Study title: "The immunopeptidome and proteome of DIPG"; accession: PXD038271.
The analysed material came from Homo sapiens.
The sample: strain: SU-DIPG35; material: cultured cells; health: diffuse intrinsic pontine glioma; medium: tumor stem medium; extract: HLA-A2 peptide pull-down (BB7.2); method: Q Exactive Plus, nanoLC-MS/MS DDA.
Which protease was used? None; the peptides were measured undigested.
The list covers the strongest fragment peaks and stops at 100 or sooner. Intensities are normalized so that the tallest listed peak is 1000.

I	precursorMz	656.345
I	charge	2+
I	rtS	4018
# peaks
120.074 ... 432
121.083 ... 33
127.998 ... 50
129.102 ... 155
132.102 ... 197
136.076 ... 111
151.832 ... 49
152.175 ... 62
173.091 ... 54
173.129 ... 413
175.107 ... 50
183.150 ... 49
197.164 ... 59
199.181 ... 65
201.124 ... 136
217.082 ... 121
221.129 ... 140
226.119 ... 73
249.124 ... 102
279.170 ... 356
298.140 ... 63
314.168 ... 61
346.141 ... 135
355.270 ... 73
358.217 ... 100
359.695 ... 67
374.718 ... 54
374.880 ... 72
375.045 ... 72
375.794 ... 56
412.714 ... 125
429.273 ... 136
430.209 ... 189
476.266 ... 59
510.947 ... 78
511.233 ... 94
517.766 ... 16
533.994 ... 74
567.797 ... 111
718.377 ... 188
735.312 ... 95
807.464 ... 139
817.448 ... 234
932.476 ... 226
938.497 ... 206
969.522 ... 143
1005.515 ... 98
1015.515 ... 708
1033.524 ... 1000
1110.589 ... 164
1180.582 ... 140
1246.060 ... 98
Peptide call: KLLDTM(+15.99)VDTFL
Estimated confidence: 0.99
Modified residues: oxidation on M6; Chemical formula: C59H98N12O19S; Calculated monoisotopic mass: 1310.6792 Da; Bonds covered: 6 of 10; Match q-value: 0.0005; Stretches of unproven order: K1-L3, D4-M6
Fragment ions: {"y1": 132.10, "internal DT": 217.08, "internal TF-CO": 221.13, "internal TF": 249.12, "y2": 279.17, "b3": 355.27, "b6 2+": 359.70, "b6": 718.38, "b7": 817.45, "b8": 932.48, "b9-CH4SO": 969.52, "b9-H2O": 1015.52, "b9": 1033.52, "b10": 1180.58}